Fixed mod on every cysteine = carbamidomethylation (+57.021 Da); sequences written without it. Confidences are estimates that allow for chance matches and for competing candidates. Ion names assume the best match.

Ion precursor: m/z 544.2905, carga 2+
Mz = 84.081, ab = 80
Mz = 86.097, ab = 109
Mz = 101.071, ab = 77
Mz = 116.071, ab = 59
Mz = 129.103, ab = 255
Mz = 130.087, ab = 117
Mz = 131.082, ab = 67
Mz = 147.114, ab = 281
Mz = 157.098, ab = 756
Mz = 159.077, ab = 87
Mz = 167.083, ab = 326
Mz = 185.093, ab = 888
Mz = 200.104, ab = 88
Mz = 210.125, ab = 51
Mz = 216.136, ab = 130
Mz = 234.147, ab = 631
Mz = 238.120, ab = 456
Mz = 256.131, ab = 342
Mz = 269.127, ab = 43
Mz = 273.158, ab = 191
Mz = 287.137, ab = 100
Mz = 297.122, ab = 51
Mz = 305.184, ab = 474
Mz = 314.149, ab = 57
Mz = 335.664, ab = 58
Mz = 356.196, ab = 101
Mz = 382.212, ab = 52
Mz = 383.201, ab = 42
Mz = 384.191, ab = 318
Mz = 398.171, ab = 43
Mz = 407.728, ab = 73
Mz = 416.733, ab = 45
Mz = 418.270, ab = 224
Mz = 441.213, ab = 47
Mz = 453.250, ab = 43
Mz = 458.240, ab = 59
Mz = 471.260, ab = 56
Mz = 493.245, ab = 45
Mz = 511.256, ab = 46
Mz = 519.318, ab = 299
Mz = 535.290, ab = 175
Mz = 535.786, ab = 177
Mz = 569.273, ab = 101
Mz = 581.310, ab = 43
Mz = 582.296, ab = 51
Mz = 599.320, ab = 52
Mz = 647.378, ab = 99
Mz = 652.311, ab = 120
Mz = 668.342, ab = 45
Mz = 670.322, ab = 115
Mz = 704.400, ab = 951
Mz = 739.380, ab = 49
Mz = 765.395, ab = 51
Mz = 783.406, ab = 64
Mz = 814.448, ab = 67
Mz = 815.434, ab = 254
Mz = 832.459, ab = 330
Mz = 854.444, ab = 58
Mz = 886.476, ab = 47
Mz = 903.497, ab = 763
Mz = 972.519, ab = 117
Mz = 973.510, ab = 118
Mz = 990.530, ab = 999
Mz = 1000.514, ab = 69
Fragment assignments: 990.53 = y10 | 704.40 = y7 | 185.09 = b2 | 903.50 = y9 | 157.10 = a2 | 234.15 = y2 | 305.18 = y3 | 238.12 = b3-H2O | 256.13 = b3 | 832.46 = y8 | 167.08 = b2-H2O | 384.19 = b4 | 519.32 = y5 | 147.11 = y1 | 129.10 = y1-H2O | 815.43 = y8-NH3 | 418.27 = y4 | 535.79 = p-NH3^2 | 535.29 = p-H2O^2 | 216.14 = y2-H2O | 652.31 = b7-H2O | 973.51 = y10-NH3 | 972.52 = y10-H2O | 130.09 = y1-NH3 | 670.32 = b7 | 86.10 = imm(L/I) | 356.20 = a4 | 569.27 = b6 | 287.14 = internal SAQ | 647.38 = y6 | 200.10 = internal AQ | 159.08 = internal SA | 84.08 = imm(K-NH3) | 101.07 = imm(Q) | 407.73 = y8-H2O^2 | 131.08 = internal SA-CO | 814.45 = y8-H2O | 783.41 = b8 | 854.44 = b9 | 314.15 = internal QGQ | 765.40 = b8-H2O | 886.48 = y9-NH3 | 441.21 = b5 | 416.73 = y8^2 | 269.13 = internal SAQ-H2O
Assignment: PSAQGQTLASK (confident)
Molecular formula: C45H78N14O17
Error: -0.5 ppm
Explained intensity: 91%
Peptide ends: one end was not made by the enzyme
Residues whose order the peaks leave open: none

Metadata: Sampled organism(s): Prevotella intermedia ATCC 25611 = DSM 20706. Cells lysed and fractionated; SDS-PAGE into 12 gel segments, in-gel trypsin digestion; Dionex UHPLC with Orbitrap Fusion Lumos, FAIMS, HCD/CID/ETD/EThcD. The sample: strain: ATCC 25611. The digesting enzyme was trypsin. The experiment used Orbitrap Fusion Lumos as its mass spectrometer.